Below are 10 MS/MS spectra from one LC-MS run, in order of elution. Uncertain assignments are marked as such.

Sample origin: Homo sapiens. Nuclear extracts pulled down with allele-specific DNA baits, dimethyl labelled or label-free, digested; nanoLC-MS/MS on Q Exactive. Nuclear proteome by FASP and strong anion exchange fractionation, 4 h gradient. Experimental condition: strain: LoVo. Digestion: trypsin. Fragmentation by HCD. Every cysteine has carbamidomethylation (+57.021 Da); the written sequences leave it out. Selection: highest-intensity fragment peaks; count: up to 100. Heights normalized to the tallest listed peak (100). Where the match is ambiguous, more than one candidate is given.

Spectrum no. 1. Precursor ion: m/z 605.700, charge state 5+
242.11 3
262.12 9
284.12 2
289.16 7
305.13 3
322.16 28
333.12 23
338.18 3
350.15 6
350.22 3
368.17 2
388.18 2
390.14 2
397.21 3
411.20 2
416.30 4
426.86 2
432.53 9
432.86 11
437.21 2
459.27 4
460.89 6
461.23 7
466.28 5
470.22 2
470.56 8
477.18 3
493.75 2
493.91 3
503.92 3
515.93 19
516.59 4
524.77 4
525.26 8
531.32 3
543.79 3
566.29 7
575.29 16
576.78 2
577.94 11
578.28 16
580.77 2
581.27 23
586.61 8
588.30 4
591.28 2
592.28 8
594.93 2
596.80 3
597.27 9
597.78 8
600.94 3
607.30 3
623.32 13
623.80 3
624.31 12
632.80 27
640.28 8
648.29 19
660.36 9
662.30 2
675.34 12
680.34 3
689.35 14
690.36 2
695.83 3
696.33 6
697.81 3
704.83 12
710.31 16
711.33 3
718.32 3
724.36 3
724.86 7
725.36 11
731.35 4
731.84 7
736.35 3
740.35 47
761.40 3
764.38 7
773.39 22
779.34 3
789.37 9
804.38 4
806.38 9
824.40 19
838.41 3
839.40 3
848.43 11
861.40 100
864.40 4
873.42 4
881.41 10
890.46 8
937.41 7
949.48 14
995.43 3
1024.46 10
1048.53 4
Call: KKDNGEFSHHDLAPALDTGTTEEDRLK
ID confidence: good
Next best: n/a
Modifications: none; Calculated monoisotopic mass: 3023.4585 Da; Share of listed intensity explained: 38%
Identified fragments: 740.35 [b13++]; 632.80 [y11++]; 773.39 [y14++]; 648.29 [b11++]; 515.93 [y14+++]; 824.40 [b15++]; 575.29 [y10++]; 689.35 [y12++]; 704.83 [b12++]; 725.36 [y13++ isotope]; 432.86 [b11+++ isotope]; 432.53 [b11+++]; 660.36 [y5+]; 890.46 [y7+]; 731.84 [b13-NH3++]; 566.29 [y10-H2O++]; 764.38 [y14-H2O++]; 724.86 [y13++]; 696.33 [b12-NH3++]; 1048.53 [y9+]; 873.42 [y7-NH3+]; 416.30 [y3+]; 524.77 [y9++]; 731.35 [b13-H2O++]; 680.34 [y12-H2O++]; 531.32 [y4+]; 695.83 [b12-H2O++]; 623.80 [y11-H2O++]; 477.18 [internal SHHD]; 493.91 [b13+++]; 397.21 [internal DLAP]; 470.22 [b12+++]

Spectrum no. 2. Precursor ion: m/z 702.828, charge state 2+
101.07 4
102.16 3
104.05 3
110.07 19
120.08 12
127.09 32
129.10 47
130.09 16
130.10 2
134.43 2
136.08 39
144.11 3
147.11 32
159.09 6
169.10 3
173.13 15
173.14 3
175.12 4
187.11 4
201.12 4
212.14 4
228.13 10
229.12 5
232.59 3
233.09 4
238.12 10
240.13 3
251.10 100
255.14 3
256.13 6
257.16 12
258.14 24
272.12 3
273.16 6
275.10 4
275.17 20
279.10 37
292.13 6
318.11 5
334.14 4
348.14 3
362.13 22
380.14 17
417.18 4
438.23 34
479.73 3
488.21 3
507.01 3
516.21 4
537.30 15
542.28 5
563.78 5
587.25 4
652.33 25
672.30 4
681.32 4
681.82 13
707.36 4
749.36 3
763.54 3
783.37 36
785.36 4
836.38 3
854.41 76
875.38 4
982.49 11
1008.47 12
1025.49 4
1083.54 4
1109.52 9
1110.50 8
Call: DYTK(carb)AMDVYQK
ID confidence: good
Next best: (carb)-DYTKAMDVYQK - speculative
These differ only in where the modification sits.
Modifications: carbamylation on K4; Calculated monoisotopic mass: 1403.6391 Da; Share of listed intensity explained: 71%
Identified fragments under the best match: 251.10 [a2+]; 854.41 [y7+]; 129.10 [y1-H2O+]; 136.08 [imm. Y]; 279.10 [b2+]; 783.37 [y6+]; 438.23 [y3+]; 147.11 [y1+]; 652.33 [y5+]; 258.14 [y2-NH3+]; 362.13 [b3-H2O+]; 275.17 [y2+]; 380.14 [b3+]; 130.09 [y1-NH3+]; 537.30 [y4+]; 257.16 [y2-H2O+]; 1008.47 [y8-NH3+]; 1109.52 [y9-NH3+]; 273.16 [internal TK(carb)]; 292.13 [internal YQ]; 563.78 [y9++]; 318.11 [internal AMD]; 101.07 [imm. Q]; 417.18 [internal AMDV]; 1025.49 [y8+]; 255.14 [internal TK(carb)-H2O]; 104.05 [imm. M]

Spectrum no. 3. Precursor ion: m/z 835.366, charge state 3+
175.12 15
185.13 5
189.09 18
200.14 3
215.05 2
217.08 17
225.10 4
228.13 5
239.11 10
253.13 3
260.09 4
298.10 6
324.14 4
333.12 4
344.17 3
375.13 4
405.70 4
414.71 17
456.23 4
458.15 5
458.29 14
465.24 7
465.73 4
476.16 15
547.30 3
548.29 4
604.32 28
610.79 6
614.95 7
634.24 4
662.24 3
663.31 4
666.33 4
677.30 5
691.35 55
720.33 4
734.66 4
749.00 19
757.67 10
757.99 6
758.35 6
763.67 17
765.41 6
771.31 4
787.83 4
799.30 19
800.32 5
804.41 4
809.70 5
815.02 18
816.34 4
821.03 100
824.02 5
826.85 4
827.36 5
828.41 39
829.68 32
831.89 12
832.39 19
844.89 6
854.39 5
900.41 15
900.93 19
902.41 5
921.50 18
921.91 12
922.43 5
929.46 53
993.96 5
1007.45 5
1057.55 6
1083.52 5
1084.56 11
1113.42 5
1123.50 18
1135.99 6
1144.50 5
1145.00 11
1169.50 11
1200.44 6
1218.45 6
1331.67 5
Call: (carb)-SESGDWHCTASWKTHSGSVWR
ID confidence: good
Next best: SESGDWHCTASWK(carb)THSGSVWR - speculative
These differ only in where the modification sits.
Modifications: carbamylation on the N-terminus; Calculated monoisotopic mass: 2503.0724 Da; Share of listed intensity explained: 38%
Identified fragments under the best match: 691.35 [y6+]; 929.46 [y8+]; 828.41 [y7+]; 829.68 [p-NH3+++]; 604.32 [y5+]; 832.39 [y14++ isotope]; 749.00 [y19+++]; 414.71 [y7++]; 900.41 [y15++]; 175.12 [y1+]; 831.89 [y14++]; 465.24 [y8++]; 1057.55 [y9+]; 405.70 [y7-H2O++]; 333.12 [internal CTA]; 456.23 [y8-H2O++]; 260.09 [b2+]; 547.30 [y4+]; 344.17 [y2-NH3+]

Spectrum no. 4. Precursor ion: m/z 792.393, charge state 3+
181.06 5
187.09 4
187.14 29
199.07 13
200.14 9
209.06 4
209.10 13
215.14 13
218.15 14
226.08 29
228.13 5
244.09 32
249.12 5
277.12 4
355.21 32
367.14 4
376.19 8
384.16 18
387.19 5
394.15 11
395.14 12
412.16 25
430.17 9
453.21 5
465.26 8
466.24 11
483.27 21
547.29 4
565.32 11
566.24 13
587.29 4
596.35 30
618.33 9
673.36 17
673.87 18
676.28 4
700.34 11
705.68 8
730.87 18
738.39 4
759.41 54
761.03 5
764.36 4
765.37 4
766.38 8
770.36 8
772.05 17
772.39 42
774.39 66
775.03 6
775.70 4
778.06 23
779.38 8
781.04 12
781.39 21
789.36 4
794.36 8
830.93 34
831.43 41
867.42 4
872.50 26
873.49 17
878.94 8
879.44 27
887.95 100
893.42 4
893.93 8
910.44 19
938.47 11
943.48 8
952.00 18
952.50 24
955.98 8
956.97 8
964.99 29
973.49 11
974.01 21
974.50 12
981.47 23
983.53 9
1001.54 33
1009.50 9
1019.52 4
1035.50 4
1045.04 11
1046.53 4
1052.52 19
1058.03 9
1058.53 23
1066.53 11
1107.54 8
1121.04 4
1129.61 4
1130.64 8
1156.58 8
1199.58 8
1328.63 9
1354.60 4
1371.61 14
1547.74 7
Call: ENWK(carb)NLSDSEKELYIQHAK
ID confidence: good
Next best: (carb)-ENWKNLSDSEKELYIQHAK - speculative
These differ only in where the modification sits.
Modifications: carbamylation on K4; Calculated monoisotopic mass: 2374.1553 Da; Share of listed intensity explained: 52%
Identified fragments under the best match: 887.95 [y15++]; 774.39 [y13++]; 759.41 [y6+]; 831.43 [y14++ isotope]; 830.93 [y14++]; 1001.54 [y8+]; 244.09 [b2+]; 355.21 [y3+]; 596.35 [y5+]; 964.99 [y16-NH3++]; 226.08 [b2-H2O+]; 879.44 [y15-NH3++]; 872.50 [y7+]; 412.16 [b3-H2O+]; 483.27 [y4+]; 673.87 [y11++ isotope]; 730.87 [y12++]; 673.36 [y11++]; 218.15 [y2+]; 209.10 [internal HA]; 466.24 [y4-NH3+]; 973.49 [y16++]; 565.32 [y9++]; 1066.53 [y17++]; 1058.03 [y17-NH3++]; 200.14 [y2-H2O+]; 430.17 [b3+]; 983.53 [y8-H2O+]; 878.94 [y15-H2O++]; 465.26 [y4-H2O+]; 228.13 [internal NL]; 387.19 [internal EKE]; 765.37 [y13-H2O++]

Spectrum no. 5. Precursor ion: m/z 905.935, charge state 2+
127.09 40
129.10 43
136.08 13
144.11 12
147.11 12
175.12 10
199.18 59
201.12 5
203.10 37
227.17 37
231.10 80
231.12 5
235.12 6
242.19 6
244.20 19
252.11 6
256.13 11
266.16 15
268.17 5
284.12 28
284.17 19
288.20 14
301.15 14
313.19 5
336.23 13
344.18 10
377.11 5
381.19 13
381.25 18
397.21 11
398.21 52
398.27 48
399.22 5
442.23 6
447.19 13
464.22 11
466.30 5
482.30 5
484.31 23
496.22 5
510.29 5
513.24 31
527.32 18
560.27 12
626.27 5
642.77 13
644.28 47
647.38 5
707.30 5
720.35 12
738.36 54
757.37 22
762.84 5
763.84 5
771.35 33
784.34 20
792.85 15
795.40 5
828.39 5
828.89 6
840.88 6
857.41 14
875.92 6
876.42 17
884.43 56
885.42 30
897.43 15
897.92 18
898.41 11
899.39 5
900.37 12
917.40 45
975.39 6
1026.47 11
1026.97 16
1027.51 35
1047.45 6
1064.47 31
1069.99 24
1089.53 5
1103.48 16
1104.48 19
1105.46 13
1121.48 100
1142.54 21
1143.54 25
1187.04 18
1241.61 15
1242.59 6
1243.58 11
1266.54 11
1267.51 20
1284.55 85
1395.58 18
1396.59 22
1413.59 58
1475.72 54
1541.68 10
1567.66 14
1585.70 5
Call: (carb)-LLKEYGFCIMDNHK
ID confidence: good
Next best: n/a
Modifications: carbamylation on the N-terminus; Calculated monoisotopic mass: 1809.8542 Da; Share of listed intensity explained: 47%
Identified fragments: 1121.48 [y9+]; 1284.55 [y10+]; 1413.59 [y11+]; 398.21 [y3+]; 398.27 [b3+]; 644.28 [y5+]; 917.40 [y7+]; 129.10 [a1+]; 771.35 [y12++]; 1064.47 [y8+]; 513.24 [y4+]; 757.37 [y6+]; 1396.59 [y11-H2O+ isotope]; 1267.51 [y10-NH3+]; 1104.48 [y9-H2O+ isotope]; 284.17 [y2+]; 527.32 [b4+]; 1395.58 [y11-H2O+]; 381.25 [b3-NH3+]; 897.92 [p-NH3++ isotope]; 1103.48 [y9-H2O+]; 897.43 [p-NH3++]; 266.16 [y2-H2O+]; 642.77 [y10++]; 381.19 [y3-NH3+]; 136.08 [imm. Y]; 147.11 [y1+]; 900.37 [y7-NH3+]; 1266.54 [y10-H2O+]; 1541.68 [y12+]; 242.19 [a2+]; 1047.45 [y8-NH3+]; 252.11 [internal NH]; 762.84 [y12-NH3++]; 510.29 [b4-NH3+]; 496.22 [y4-NH3+]; 899.39 [y7-H2O+]; 626.27 [y5-H2O+]; 707.30 [y11++]

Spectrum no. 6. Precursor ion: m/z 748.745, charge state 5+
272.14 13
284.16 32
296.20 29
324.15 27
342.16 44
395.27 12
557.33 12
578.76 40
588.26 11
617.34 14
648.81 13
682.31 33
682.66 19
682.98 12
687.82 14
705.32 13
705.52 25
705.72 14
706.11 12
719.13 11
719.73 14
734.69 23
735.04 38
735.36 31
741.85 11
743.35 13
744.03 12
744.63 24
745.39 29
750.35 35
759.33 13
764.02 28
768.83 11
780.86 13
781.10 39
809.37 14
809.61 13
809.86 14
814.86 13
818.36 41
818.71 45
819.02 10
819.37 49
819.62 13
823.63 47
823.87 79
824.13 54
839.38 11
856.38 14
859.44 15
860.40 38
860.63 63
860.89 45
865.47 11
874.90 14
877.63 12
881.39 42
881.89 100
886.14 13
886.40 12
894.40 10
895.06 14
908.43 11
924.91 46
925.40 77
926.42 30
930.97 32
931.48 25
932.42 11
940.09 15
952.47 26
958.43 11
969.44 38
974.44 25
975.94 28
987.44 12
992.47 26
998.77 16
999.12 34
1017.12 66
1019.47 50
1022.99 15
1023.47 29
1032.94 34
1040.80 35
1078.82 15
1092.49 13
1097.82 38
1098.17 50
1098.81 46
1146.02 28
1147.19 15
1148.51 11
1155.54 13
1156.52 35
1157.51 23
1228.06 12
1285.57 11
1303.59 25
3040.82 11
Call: LSTFGNAGSSHLDYPKDSDLMEAFHCNQTQVNR
ID confidence: firm
Next best: n/a
Modifications: only the fixed ones; Calculated monoisotopic mass: 3738.6791 Da; Share of listed intensity explained: 24%
Identified fragments: 1017.12 [y26+++]; 1019.47 [y8+]; 818.36 [y20+++]; 578.76 [y9++]; 1097.82 [y29+++]; 1040.80 [y27+++]; 1156.52 [y9+]; 999.12 [b27+++]; 1032.94 [y17++]; 284.16 [b3-H2O+]; 745.39 [y6+]; 764.02 [y19+++]; 1303.59 [y10+]; 940.09 [y23+++]; 1078.82 [y28+++]; 859.44 [y7+]; 617.34 [y5+]; 687.82 [y11++]; 272.14 [y2-NH3+]; 1155.54 [b12-NH3+]; 1285.57 [y10-H2O+]; 894.40 [y22+++]

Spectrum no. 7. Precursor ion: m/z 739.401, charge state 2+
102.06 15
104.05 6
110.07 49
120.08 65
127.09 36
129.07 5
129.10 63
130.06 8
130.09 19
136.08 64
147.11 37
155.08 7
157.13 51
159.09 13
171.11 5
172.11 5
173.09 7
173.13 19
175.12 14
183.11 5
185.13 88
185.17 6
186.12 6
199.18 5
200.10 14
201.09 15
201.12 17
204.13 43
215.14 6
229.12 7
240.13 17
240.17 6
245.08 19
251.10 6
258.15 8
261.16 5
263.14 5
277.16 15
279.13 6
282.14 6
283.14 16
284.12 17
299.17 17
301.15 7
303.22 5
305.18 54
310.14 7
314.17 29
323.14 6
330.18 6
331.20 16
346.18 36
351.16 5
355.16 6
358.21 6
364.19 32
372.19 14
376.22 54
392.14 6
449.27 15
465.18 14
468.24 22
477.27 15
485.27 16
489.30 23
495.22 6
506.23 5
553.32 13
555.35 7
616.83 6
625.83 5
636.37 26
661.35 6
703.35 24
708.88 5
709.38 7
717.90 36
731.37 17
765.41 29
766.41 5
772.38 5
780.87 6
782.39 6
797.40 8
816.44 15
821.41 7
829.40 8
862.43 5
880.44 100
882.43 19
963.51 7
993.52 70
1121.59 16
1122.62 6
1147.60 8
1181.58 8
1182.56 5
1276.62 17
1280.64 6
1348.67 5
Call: (carb)-IAEKIDEFLATGK
ID confidence: fair
Next best: IAEK(carb)IDEFLATGK - speculative
These differ only in where the modification sits.
Identified fragments under the best match: 880.44 [y8+]; 993.52 [y9+]; 120.08 [imm. F]; 129.10 [a1+]; 305.18 [y3+]; 376.22 [y4+]; 204.13 [y2+]; 147.11 [y1+]; 765.41 [y7+]; 636.37 [y6+]; 489.30 [y5+]; 468.24 [b4-NH3+]; 130.09 [y1-NH3+]; 485.27 [b4+]; 102.06 [imm. E]; 616.83 [y11-H2O++]; 186.12 [y2-H2O+]; 392.14 [internal DEF]; 358.21 [y4-H2O+]; 661.35 [y12++]; 625.83 [y11++]; 862.43 [y8-H2O+]

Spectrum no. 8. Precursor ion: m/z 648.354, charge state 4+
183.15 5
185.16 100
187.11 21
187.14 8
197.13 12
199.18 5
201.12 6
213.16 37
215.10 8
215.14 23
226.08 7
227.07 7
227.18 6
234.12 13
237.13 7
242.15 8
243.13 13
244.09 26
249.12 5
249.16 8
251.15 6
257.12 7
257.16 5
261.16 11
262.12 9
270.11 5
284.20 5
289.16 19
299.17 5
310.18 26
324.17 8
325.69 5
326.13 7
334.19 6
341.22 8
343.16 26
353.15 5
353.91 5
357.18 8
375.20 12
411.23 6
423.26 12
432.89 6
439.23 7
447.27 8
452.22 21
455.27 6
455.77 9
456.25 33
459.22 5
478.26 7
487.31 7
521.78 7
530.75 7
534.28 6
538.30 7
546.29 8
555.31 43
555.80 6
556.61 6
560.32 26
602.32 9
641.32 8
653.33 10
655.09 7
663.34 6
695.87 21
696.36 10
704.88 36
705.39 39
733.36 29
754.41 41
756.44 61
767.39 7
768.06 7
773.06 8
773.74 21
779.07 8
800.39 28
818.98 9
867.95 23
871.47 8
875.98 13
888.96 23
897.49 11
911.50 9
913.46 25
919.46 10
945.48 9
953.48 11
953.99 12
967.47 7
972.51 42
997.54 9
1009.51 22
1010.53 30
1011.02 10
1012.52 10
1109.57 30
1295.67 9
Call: VIQDVLEDK(carb)VLSVHTDPVHLYK
ID confidence: good
Next best: (carb)-VIQDVLEDKVLSVHTDPVHLYK - speculative
These differ only in where the modification sits.
Modifications: carbamylation on K9; Calculated monoisotopic mass: 2589.3803 Da; Share of listed intensity explained: 57%
Identified fragments under the best match: 185.16 [a2+]; 756.44 [y6+]; 555.31 [b5+]; 972.51 [y8+]; 754.41 [y13++]; 705.39 [y12++ isotope]; 213.16 [b2+]; 704.88 [y12++]; 456.25 [b4+]; 1109.57 [y9+]; 560.32 [y4+]; 244.09 [internal QD]; 310.18 [y2+]; 343.16 [internal QDV]; 888.96 [y15-NH3++]; 215.14 [internal LE-CO]; 187.11 [internal SV]; 695.87 [y12-H2O++]; 243.13 [internal LE]; 423.26 [y3+]; 197.13 [internal PV]; 897.49 [y15++]; 953.48 [y16-NH3++]; 696.36 [y12-NH3++]; 1295.67 [y11+]; 357.18 [internal IQD]; 447.27 [internal PVHL]; 242.15 [internal IQ]; 324.17 [internal SVH]; 341.22 [b3+]; 871.47 [y7+]; 215.10 [internal DV]; 546.29 [y9-H2O++]; 439.23 [b4-NH3+]; 237.13 [internal VH]; 251.15 [internal HL]; 201.12 [internal LS]; 334.19 [internal PVH]

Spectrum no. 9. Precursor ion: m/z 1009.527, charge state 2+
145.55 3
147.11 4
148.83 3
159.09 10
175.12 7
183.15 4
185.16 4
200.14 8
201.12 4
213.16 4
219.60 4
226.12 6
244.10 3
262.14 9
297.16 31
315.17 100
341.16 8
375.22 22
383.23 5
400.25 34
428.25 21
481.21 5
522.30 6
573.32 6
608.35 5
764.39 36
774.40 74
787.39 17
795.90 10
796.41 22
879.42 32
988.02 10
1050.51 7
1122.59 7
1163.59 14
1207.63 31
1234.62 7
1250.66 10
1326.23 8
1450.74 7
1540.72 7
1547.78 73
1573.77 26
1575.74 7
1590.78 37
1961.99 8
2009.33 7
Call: LSNLPGWSLK(carb)DGNAFLDK
ID confidence: firm
Next best: n/a
Modifications: carbamylation on K10; Calculated monoisotopic mass: 2017.0269 Da; Share of listed intensity explained: 57%
Identified fragments: 315.17 [b3+]; 1590.78 [y14+]; 764.39 [y7+]; 400.25 [a4+]; 879.42 [y8+]; 297.16 [b3-H2O+]; 1573.77 [y14-NH3+]; 375.22 [y3+]; 428.25 [b4+]; 787.39 [y14-NH3++]; 1163.59 [y10+]; 1250.66 [y11+]; 795.90 [y14++]; 159.09 [imm. W]; 262.14 [y2+]; 341.16 [internal PGW]; 1122.59 [b10-NH3+]; 1050.51 [y9+]; 522.30 [y4+]; 147.11 [y1+]; 201.12 [b2+]

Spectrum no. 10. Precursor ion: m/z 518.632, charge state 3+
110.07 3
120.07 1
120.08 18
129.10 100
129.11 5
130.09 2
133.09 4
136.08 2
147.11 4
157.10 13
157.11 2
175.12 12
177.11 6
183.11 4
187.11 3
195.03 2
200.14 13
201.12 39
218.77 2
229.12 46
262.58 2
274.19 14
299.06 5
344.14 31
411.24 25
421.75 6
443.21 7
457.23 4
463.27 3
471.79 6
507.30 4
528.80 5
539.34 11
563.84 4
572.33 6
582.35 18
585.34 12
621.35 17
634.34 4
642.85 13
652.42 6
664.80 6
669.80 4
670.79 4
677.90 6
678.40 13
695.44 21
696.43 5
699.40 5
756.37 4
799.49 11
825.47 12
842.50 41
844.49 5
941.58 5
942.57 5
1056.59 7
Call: GVIDLDVFLK(carb)HVR
ID confidence: firm
Next best: n/a
Modifications: carbamylation on K10; Calculated monoisotopic mass: 1552.8726 Da; Share of listed intensity explained: 75%
Identified fragments: 129.10 [a2+]; 229.12 [internal ID]; 842.50 [y6+]; 201.12 [internal ID-CO]; 344.14 [internal DLD]; 411.24 [y3+]; 695.44 [y5+]; 582.35 [y4+]; 120.08 [imm. F]; 274.19 [y2+]; 157.10 [b2+]; 678.40 [y5-NH3+]; 642.85 [y10++]; 825.47 [y6-NH3+]; 175.12 [y1+]; 585.34 [y9++]; 1056.59 [y8+]; 443.21 [internal DLDV]; 421.75 [y6++]; 572.33 [b10++]; 528.80 [y8++]; 941.58 [y7+]; 699.40 [y11++]; 457.23 [internal IDLD]; 634.34 [y10-NH3++]; 110.07 [imm. H]; 157.11 [y1-H2O+]